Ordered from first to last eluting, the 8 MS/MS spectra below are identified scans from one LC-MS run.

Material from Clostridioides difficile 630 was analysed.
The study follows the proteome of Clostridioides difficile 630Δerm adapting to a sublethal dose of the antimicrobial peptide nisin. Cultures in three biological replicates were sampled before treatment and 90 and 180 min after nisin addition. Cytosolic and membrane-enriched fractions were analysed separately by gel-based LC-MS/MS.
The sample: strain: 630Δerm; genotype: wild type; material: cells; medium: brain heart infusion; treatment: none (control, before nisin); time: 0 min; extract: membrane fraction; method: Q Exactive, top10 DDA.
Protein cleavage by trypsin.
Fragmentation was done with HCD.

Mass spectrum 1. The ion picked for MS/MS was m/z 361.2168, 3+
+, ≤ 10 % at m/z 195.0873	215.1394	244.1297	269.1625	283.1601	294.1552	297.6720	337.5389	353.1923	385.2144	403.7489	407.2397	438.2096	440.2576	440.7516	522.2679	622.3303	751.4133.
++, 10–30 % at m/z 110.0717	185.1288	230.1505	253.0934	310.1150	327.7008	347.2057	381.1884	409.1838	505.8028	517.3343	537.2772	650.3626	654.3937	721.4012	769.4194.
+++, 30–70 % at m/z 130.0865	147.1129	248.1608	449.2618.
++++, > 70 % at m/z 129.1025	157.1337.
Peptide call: ALKDHGVITK
Confidence: 99%
Theoretical neutral mass: 1080.6291 Da | Bond coverage: 9 of 9 | Precursor neutral mass: 1080.629 Da | Residues whose order the peaks leave open: none
Peak identities: 110.0717 (H immonium); 129.1025 (y1-H2O); 130.0865 (y1-NH3); 147.1129 (y1); 157.1337 (a2); 185.1288 (b2); 195.0873 (int HG); 215.1394 (int IT); 230.1505 (y2-H2O); 244.1297 (int KD); 248.1608 (y2); 253.0934 (int DH); 283.1601 (b5++); 294.1552 (int HGV); 310.1150 (int DHG); 327.7008 (y6++); 337.5389 (y9+++); 381.1884 (int KDH); 385.2144 (y7++); 407.2397 (int HGVI); 409.1838 (int DHGV); 438.2096 (int KDHG); 440.2576 (y8-H2O++); 440.7516 (y8-NH3++); 449.2618 (y8++); 505.8028 (y9++); 517.3343 (y5); 622.3303 (b6); 654.3937 (y6); 721.4012 (b7); 751.4133 (y7-H2O); 769.4194 (y7)

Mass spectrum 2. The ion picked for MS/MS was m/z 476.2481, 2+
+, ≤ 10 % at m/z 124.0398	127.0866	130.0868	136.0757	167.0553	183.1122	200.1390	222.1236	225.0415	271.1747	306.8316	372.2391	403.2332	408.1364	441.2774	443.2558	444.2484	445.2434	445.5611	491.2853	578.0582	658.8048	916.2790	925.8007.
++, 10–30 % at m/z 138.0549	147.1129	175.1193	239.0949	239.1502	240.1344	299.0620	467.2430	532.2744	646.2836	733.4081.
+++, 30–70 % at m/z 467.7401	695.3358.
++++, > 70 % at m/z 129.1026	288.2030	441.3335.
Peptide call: QKYEDLR
Confidence: 98%
Theoretical neutral mass: 950.4821 Da | Bond coverage: 5 of 6 | Precursor neutral mass: 950.482 Da | Residues whose order the peaks leave open: Q1-K2
Peak identities: 136.0757 (Y immonium); 175.1193 (y1); 239.1502 (b2-H2O); 240.1344 (b2-NH3); 271.1747 (y2-NH3); 288.2030 (y2); 403.2332 (y3); 467.2430 (prec-H2O++); 467.7401 (prec-NH3++); 532.2744 (y4); 646.2836 (b5-H2O); 695.3358 (y5)

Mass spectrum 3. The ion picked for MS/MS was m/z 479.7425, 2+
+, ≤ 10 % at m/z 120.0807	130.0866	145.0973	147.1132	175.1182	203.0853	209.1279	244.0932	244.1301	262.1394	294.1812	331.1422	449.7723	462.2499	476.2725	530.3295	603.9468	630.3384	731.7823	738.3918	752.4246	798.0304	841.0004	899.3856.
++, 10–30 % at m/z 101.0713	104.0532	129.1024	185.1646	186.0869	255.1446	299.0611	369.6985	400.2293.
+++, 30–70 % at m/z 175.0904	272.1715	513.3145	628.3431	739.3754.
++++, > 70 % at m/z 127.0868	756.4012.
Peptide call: AMQDIQPR
Confidence: 99%
Theoretical neutral mass: 957.4702 Da | Bond coverage: 6 of 7 | Precursor neutral mass: 957.470 Da | Residues whose order the peaks leave open: A1-M2
Peak identities: 101.0713 (Q immonium); 104.0532 (M immonium); 175.0904 (a2); 175.1182 (y1); 203.0853 (b2); 244.0932 (int QD); 255.1446 (y2-NH3); 272.1715 (y2); 331.1422 (b3); 369.6985 (y6-H2O++); 400.2293 (y3); 513.3145 (y4); 628.3431 (y5); 738.3918 (y6-H2O); 739.3754 (y6-NH3); 756.4012 (y6)

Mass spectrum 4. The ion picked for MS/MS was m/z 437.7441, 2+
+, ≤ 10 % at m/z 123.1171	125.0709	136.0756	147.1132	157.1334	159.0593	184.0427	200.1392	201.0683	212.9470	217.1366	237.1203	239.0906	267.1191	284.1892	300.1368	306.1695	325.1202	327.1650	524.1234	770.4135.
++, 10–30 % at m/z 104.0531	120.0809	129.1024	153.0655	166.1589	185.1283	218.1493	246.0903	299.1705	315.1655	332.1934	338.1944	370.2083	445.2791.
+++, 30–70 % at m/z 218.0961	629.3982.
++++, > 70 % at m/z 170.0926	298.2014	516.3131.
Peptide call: NMIALNAK
Confidence: 99%
Theoretical neutral mass: 873.4742 Da | Bond coverage: 6 of 7 | Precursor neutral mass: 873.474 Da | Residues whose order the peaks leave open: N1-M2
Peak identities: 104.0531 (M immonium); 129.1024 (y1-H2O); 147.1132 (y1); 157.1334 (int IA-CO); 185.1283 (int IA); 200.1392 (y2-H2O); 218.0961 (a2); 218.1493 (y2); 246.0903 (b2); 299.1705 (int ALN); 315.1655 (y3-NH3); 332.1934 (y3); 370.2083 (int ALNA); 445.2791 (y4); 516.3131 (y5); 629.3982 (y6)

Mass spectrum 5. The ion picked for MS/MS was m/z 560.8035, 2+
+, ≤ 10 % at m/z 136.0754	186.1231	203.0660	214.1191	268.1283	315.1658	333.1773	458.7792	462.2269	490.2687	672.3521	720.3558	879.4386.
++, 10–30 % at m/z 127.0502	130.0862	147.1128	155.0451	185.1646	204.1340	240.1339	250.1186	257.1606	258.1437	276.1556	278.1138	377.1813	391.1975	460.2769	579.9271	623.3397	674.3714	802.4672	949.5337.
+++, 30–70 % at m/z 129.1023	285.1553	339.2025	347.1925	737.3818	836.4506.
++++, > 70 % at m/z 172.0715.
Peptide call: GNLVNYLAEK
Confidence: 99%
Theoretical neutral mass: 1119.5924 Da | Bond coverage: 8 of 9 | Precursor neutral mass: 1119.592 Da | Residues whose order the peaks leave open: G1-N2
Peak identities: 129.1023 (y1-H2O); 130.0862 (y1-NH3); 136.0754 (Y immonium); 147.1128 (y1); 155.0451 (b2-NH3); 172.0715 (b2); 186.1231 (int VN-CO); 214.1191 (int VN); 250.1186 (int NY-CO); 257.1606 (a3); 258.1437 (y2-H2O); 268.1283 (b3-NH3); 276.1556 (y2); 278.1138 (int NY); 285.1553 (b3); 347.1925 (y3); 377.1813 (int VNY); 391.1975 (int NYL); 460.2769 (y4); 490.2687 (int LVNY); 623.3397 (y5); 720.3558 (y6-NH3); 737.3818 (y6); 836.4506 (y7); 949.5337 (y8)
Likely interfering peptide: SDIKDIIEGK [z=2] - 203.0660 (b2); 204.1340 (y2); 333.1773 (y3); 672.3521 (b6); 674.3714 (y6); 802.4672 (y7)

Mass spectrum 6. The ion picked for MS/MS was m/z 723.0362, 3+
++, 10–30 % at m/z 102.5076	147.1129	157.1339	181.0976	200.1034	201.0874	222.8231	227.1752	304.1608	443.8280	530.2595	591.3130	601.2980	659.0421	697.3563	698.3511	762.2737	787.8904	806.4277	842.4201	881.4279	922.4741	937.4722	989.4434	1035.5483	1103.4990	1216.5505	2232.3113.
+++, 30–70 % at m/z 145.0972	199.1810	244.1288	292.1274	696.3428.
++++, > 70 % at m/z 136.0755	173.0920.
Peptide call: TAAEIAQATEFIDSKPEAFK
Confidence: 90%
Theoretical neutral mass: 2166.0845 Da | Bond coverage: 4 of 19 | Precursor neutral mass: 2166.087 Da | Residues whose order the peaks leave open: T1-A2, E4-K15, P16-F19
Peak identities: 145.0972 (a2); 147.1129 (y1); 173.0920 (b2); 244.1288 (b3); 591.3130 (y5); 697.3563 (y12-H2O++)

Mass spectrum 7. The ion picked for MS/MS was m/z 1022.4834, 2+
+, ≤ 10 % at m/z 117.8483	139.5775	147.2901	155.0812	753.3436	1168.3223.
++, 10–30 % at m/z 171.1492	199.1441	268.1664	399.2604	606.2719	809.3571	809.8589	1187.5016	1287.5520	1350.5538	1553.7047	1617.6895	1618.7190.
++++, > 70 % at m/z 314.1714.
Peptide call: VVDLPGIYAM[Oxidation]DTFSNEEK
Confidence: 90%
Theoretical neutral mass: 2042.9507 Da | Bond coverage: 7 of 17 | Precursor neutral mass: 2042.952 Da | Residues whose order the peaks leave open: P5-I7, A9-T12, S14-K18
Peak identities: 155.0812 (int PG); 171.1492 (a2); 199.1441 (b2); 268.1664 (int LPG); 314.1714 (b3); 606.2719 (y5); 753.3436 (y6); 809.3571 (y14++); 809.8589 (y14++ 13C); 1187.5016 (y10); 1350.5538 (y11); 1553.7047 (y14-CH4SO); 1617.6895 (y14)

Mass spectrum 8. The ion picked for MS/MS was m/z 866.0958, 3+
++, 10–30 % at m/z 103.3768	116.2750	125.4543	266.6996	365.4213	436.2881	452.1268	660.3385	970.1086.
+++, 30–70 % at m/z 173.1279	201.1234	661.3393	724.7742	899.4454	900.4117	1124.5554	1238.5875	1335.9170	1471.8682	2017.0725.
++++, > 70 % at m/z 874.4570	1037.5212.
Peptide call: TVEQVNDLLASSTNSYTLNLEER
Confidence: 90%
Theoretical neutral mass: 2595.2664 Da | Bond coverage: 7 of 22 | Precursor neutral mass: 2595.266 Da | Residues whose order the peaks leave open: T1-V2, E3-L8, L9-T13, T17-L18, N19-R23
Peak identities: 173.1279 (a2); 201.1234 (b2); 660.3385 (y5); 874.4570 (y7); 899.4454 (b8); 1037.5212 (y8); 1124.5554 (y9); 1238.5875 (y10)